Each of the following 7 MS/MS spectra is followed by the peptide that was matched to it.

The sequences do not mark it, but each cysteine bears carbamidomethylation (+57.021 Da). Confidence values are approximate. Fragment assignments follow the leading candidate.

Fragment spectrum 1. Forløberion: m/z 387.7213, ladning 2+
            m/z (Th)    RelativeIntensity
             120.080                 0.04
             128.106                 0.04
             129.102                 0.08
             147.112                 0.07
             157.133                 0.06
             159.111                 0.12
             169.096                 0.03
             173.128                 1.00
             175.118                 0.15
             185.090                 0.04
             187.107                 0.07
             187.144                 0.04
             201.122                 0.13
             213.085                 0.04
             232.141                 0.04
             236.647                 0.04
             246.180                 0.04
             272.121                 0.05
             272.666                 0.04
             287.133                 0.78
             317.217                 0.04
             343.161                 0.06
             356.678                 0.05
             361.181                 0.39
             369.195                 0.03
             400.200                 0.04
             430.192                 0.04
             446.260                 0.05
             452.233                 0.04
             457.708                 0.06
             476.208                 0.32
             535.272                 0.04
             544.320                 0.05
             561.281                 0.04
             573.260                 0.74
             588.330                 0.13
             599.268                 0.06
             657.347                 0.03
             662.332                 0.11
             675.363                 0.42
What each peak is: 147.112 y1+, 246.180 y2+, 317.217 y3+, 446.260 y4+, 588.330 y6+, 675.363 y7+, 187.107 b2+, 129.102 y1-H2O+, 657.347 y7-H2O+, 169.096 b2-H2O+, 159.111 a2+
Leading candidate: VSAAEAVK
ID confidence: secure

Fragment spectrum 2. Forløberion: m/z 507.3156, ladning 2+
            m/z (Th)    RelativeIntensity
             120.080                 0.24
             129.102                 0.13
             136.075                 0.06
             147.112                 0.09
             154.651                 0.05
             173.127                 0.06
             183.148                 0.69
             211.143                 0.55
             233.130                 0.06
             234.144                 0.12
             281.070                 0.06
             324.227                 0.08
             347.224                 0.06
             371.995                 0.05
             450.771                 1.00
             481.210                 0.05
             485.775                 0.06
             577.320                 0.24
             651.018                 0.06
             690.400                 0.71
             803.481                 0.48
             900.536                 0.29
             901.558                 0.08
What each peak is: 147.112 y1+, 234.144 y2+, 347.224 y3+, 577.320 y5+, 690.400 y6+, 803.481 y7+, 900.536 y8+, 450.771 y8++, 211.143 b2+, 324.227 b3+, 129.102 y1-H2O+, 183.148 a2+
Leading candidate: LPIIETLSK
ID confidence: secure

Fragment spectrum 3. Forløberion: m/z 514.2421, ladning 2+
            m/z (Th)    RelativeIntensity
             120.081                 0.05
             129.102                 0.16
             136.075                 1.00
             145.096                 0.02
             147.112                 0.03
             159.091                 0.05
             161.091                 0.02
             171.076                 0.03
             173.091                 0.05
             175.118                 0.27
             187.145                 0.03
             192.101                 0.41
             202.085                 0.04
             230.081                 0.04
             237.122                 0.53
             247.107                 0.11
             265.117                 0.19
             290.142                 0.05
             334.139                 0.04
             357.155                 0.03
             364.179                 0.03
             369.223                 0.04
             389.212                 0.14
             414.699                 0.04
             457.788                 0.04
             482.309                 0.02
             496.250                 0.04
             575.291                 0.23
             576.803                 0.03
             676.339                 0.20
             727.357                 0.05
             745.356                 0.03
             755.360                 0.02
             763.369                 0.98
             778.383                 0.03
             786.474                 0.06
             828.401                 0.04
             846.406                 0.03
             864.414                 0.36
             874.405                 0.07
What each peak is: 175.118 y1+, 290.142 y2+, 389.212 y3+, 575.291 y4+, 676.339 y5+, 763.369 y6+, 864.414 y7+, 265.117 b2+, 745.356 y6-H2O+, 846.406 y7-H2O+, 247.107 b2-H2O+, 334.139 b3-H2O+, 237.122 a2+, 136.075 immonium Y, 159.091 immonium W
Leading candidate: YTSTWVDR
ID confidence: probable

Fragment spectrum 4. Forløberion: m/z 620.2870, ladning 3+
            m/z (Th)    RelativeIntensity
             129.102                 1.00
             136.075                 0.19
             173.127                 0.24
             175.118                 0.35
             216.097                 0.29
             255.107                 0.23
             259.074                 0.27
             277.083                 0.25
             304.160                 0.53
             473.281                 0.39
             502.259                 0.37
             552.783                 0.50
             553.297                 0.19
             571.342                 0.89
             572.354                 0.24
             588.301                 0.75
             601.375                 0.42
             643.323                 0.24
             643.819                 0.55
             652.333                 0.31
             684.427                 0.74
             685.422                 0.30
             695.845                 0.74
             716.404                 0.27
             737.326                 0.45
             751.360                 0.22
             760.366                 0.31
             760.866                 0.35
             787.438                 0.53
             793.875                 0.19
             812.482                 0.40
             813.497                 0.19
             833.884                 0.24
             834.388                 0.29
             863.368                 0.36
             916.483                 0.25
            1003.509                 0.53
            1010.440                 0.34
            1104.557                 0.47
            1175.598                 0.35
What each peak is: 175.118 y1+, 304.160 y2+, 863.368 y7+, 1010.440 y8+, 737.326 y12++, 793.875 y13++, 255.107 b4-H2O+, 136.075 immonium Y
Leading candidate: GGASIYGDKFSDEIDER
ID confidence: probable

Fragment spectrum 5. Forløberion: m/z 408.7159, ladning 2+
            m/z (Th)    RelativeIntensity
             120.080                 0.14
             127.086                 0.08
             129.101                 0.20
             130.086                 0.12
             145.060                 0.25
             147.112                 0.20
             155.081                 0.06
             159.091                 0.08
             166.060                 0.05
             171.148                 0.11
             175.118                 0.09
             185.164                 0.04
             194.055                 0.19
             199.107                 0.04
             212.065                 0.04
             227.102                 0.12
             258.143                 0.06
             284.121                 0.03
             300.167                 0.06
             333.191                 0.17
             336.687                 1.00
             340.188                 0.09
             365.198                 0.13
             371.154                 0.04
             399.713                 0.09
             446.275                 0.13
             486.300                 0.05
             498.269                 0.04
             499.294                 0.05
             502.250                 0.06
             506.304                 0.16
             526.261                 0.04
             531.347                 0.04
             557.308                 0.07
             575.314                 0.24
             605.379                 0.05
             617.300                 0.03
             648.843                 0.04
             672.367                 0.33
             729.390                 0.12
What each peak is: 147.112 y1+, 333.191 y2+, 446.275 y3+, 575.314 y4+, 672.367 y5+, 336.687 y5++, 729.390 y6+, 365.198 y6++, 145.060 b2+, 371.154 b4+, 129.101 y1-H2O+, 130.086 y1-NH3+, 557.308 y4-H2O+, 127.086 int(GP-CO), 155.081 int(GP), 199.107 int(PE-CO), 227.102 int(PE), 284.121 int(GPE), 300.167 int(LW), 340.188 int(PEL), 526.261 int(PELW), 159.091 immonium W
Leading candidate: SGPELWK
ID confidence: secure

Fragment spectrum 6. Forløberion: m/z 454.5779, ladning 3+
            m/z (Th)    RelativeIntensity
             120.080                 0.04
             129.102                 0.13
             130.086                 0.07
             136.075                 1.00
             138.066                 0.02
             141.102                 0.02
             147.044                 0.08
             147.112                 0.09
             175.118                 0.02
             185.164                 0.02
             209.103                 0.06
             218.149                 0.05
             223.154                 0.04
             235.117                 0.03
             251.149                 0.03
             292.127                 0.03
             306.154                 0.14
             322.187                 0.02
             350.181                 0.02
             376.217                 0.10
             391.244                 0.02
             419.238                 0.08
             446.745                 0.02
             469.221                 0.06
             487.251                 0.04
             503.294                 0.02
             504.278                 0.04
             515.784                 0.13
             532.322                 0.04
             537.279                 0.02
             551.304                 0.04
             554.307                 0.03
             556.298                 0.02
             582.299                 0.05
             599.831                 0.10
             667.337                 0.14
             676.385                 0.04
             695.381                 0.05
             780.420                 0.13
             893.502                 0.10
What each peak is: 147.112 y1+, 218.149 y2+, 376.217 y4+, 504.278 y5+, 667.337 y6+, 780.420 y7+, 893.502 y8+, 515.784 y9++, 551.304 y10++, 599.831 y11++, 469.221 b4+, 582.299 b5+, 695.381 b6+, 537.279 b9++, 129.102 y1-H2O+, 130.086 y1-NH3+, 487.251 y5-NH3+, 554.307 a5+, 209.103 int(AH), 223.154 int(HI-CO), 251.149 int(HI), 292.127 int(YQ), 306.154 int(PAH), 322.187 int(AHI), 419.238 int(PAHI), 532.322 int(PAHII), 136.075 immonium Y
Leading candidate: YPAHIIYQSAAK
ID confidence: secure

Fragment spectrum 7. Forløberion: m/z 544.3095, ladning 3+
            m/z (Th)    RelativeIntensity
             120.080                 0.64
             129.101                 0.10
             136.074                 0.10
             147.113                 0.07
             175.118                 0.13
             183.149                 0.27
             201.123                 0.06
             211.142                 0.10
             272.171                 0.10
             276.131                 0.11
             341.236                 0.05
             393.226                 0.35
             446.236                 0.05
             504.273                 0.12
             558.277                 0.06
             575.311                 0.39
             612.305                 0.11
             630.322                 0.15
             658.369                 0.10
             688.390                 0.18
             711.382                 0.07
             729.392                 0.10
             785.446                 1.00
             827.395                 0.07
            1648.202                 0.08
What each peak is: 175.118 y1+, 504.273 y4+, 575.311 y5+, 688.390 y6+, 785.446 y7+, 393.226 y7++, 276.131 b2+, 446.236 b4+, 558.277 y5-NH3+, 630.322 b6-H2O+, 729.392 b7-H2O+, 183.149 int(PI-CO), 201.123 int(TV), 211.142 int(PI), 120.080 immonium F
Leading candidate: FQVATTVVPIAESLR
ID confidence: secure

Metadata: Sample: Caenorhabditis elegans. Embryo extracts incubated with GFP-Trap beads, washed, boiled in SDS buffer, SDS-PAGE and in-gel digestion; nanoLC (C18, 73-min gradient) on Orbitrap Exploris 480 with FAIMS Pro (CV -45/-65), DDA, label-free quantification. Sample conditions: material: embryos; treatment: heat stress (26 °C); extract: GFP-Trap immunoprecipitation. Digestion was done with trypsin. For these measurements the instrument was Orbitrap Exploris 480 and fragmentation was done by HCD.